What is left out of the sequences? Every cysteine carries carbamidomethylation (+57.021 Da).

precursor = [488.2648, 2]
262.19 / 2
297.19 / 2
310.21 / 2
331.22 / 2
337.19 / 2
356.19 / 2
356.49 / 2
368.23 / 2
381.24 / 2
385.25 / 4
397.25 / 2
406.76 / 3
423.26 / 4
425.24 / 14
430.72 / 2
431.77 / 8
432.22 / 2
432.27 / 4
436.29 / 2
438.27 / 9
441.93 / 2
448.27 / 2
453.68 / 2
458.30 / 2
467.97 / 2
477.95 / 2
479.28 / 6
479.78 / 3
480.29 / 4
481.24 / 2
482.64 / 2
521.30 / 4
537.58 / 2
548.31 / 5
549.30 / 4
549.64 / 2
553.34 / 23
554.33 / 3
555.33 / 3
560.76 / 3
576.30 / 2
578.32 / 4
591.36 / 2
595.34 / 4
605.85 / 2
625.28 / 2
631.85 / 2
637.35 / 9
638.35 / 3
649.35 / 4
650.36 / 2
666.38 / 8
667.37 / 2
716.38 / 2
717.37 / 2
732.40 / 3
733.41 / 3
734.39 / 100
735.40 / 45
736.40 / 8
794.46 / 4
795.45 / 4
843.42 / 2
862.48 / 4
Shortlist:
1. LQQKPAQY: high, 85%
Elemental formula: C44H70N12O13 | Calculated monoisotopic mass: 974.5185 Da | Intensity explained: 50% | Residues whose order the peaks leave open: Q3-P5
Fragment matches: y7++ (431.77), b5-NH3 (578.32), b5 (595.34), b6-NH3 (649.35), b6-NH3 isotope (650.36), b6 (666.38), b6 isotope (667.37), y6-NH3 (717.37), y6 (734.39), y6 isotope (735.40), b7 (794.46), y7 (862.48)

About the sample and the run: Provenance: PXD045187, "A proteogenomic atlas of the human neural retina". This one is from Homo sapiens. Proteogenomic atlas of the healthy human neural retina, combining long-read RNA sequencing, whole-genome sequencing and shotgun proteomics to find novel transcript and protein isoforms. Neural retina from three donors without visual impairment was digested with several proteases to maximise coverage and searched against a custom database of predicted novel open reading frames. The protein sample was treated with chymotrypsin for digestion. Acquisition was done on timsTOF Pro 2. Fragment tolerance: 0.5 m/z.